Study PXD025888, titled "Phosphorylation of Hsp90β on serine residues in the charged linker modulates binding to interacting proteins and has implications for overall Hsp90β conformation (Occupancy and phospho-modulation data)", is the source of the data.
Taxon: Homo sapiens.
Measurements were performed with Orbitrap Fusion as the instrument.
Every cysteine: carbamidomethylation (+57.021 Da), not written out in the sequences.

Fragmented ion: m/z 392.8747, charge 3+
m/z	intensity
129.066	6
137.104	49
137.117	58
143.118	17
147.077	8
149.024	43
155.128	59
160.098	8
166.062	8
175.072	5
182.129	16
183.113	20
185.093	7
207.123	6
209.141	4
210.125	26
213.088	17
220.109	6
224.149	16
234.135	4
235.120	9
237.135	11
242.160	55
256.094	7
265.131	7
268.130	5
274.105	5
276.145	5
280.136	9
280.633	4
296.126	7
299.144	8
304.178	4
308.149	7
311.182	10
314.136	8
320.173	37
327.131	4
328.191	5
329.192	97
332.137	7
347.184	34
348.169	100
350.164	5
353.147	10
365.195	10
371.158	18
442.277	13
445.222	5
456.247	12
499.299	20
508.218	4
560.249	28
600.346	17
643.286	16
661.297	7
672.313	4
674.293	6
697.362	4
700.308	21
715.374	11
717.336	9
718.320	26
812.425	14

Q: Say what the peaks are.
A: 155.13 y1, 242.16 y2, 329.19 y3, 442.28 y4, 499.30 y5, 600.35 y6, 715.37 y7, 812.43 y8, 365.20 b3, 137.12 y1-H2O, 224.15 y2-H2O, 311.18 y3-H2O, 697.36 y7-H2O, 210.13 b2-H2O, 347.18 b3-H2O, 348.17 b3-NH3, 445.22 b4-NH3, 560.25 b5-NH3, 280.14 b5-H2O++, 661.30 b6-NH3, 717.34 b7-H2O, 718.32 b7-NH3, 147.08 internal-SS-CO, 175.07 internal-SS, 185.09 internal-PD-CO, 207.12 internal-HP-CO, 209.14 internal-VH-CO, 213.09 internal-PD, 235.12 internal-HP, 237.14 internal-VH, 256.09 internal-DTG-H2O, 274.11 internal-DTG, 296.13 internal-PDT-H2O, 314.14 internal-PDT, 371.16 internal-PDTG, 280.63 b5-H2O++ 13C

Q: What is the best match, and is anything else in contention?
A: QVHPDTGISSK[Label:13C(6)15N(2)], probability 0.99

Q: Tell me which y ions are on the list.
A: y1, y2, y3, y4, y5, y6, y7 and y8.

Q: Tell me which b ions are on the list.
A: b3.

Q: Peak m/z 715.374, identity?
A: It is y7 at m/z 715.374: the last 7 residues (DTGISSK), charge 1+.